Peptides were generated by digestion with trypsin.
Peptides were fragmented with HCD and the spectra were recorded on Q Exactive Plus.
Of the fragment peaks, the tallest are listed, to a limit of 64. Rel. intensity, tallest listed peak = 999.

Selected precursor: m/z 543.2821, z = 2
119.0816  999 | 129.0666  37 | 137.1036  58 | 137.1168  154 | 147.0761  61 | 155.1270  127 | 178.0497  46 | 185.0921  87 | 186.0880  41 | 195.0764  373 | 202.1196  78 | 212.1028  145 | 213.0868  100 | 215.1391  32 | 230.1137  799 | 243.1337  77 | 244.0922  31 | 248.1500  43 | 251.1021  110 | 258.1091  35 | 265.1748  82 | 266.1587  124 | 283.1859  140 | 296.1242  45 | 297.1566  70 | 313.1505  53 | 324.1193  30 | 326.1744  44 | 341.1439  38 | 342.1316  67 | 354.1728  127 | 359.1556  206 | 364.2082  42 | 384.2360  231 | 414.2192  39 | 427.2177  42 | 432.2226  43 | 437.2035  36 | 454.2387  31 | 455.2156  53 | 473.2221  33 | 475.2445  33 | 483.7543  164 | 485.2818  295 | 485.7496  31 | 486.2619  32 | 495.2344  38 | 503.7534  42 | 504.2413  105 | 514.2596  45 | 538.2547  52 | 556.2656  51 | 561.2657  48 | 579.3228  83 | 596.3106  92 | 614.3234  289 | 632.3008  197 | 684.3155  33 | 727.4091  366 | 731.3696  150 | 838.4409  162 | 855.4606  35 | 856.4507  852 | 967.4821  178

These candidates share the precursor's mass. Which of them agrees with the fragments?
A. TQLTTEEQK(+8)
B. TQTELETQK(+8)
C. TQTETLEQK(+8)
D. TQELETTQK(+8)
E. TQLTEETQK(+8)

Candidate D: TQELETTQK(+8).

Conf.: 0.99
Marked peaks:
- y1-H2O, 137.1168
- y1, 155.1270
- a2, 202.1196
- b2-H2O, 212.1028
- b2-NH3, 213.0868
- internal EL-CO, 215.1391
- b2, 230.1137
- internal EL, 243.1337
- internal QE, 258.1091
- y2-H2O, 265.1748
- y2-NH3, 266.1587
- y2, 283.1859
- b3-H2O, 341.1439
- b3-NH3, 342.1316
- b3, 359.1556
- y6 2+, 364.2082
- y3, 384.2360
- b4-NH3, 455.2156
- internal ELET, 473.2221
- y8-H2O 2+, 483.7543
- y4, 485.2818
- y5-H2O, 596.3106
- y5, 614.3234
- b6-H2O, 684.3155
- y6, 727.4091
- y7-H2O, 838.4409
- y7, 856.4507
- y8-NH3, 967.4821